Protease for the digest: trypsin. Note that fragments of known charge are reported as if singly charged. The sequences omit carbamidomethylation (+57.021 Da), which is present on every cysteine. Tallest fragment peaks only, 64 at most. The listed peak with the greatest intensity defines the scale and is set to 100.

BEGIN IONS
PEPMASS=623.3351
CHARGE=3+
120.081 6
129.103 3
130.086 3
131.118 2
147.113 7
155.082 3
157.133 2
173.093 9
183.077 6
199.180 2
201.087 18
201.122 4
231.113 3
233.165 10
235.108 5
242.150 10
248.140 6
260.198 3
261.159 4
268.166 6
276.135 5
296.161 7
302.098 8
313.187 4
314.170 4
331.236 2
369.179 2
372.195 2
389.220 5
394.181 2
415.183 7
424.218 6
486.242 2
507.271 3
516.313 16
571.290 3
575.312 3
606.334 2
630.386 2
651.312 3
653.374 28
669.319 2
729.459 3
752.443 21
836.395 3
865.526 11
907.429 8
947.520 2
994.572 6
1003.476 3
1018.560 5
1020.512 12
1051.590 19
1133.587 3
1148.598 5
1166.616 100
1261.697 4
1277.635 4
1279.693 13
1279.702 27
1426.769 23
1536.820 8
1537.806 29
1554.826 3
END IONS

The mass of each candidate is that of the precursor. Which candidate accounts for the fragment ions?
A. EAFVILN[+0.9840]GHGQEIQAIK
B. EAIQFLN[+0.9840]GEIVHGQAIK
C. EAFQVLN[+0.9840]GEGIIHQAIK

Option: B; peptide: EAIQFLN[+0.9840]GEIVHGQAIK. Matched b and y ions: 4 for A, 16 for B and 4 for C.

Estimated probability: 99%
Peak labels: 120.081: immonium F, 129.103: y1-H2O, 130.086: y1-NH3, 147.113: y1, 173.093: a2, 183.077: b2-H2O, 201.087: b2, 233.165: internal-FL-CO, 242.150: internal-IQ, 248.140: internal-QF-CO, 260.198: y2, 261.159: internal-FL, 276.135: internal-QF, 296.161: b3-H2O, 302.098: internal-N[+0.9840]GE, 313.187: internal-AIQ, 314.170: b3, 331.236: y3, 389.220: internal-IQF, 394.181: internal-HGQA, 415.183: internal-LN[+0.9840]GE, 424.218: b4-H2O, 516.313: y5, 571.290: b5-H2O, 653.374: y6, 752.443: y7, 865.526: y8, 994.572: y9, 1003.476: b9, 1051.590: y10, 1148.598: y11-H2O, 1166.616: y11, 1261.697: y12-H2O, 1279.702: y12, 1426.769: y13, 1536.820: y14-H2O, 1537.806: y14-NH3, 1554.826: y14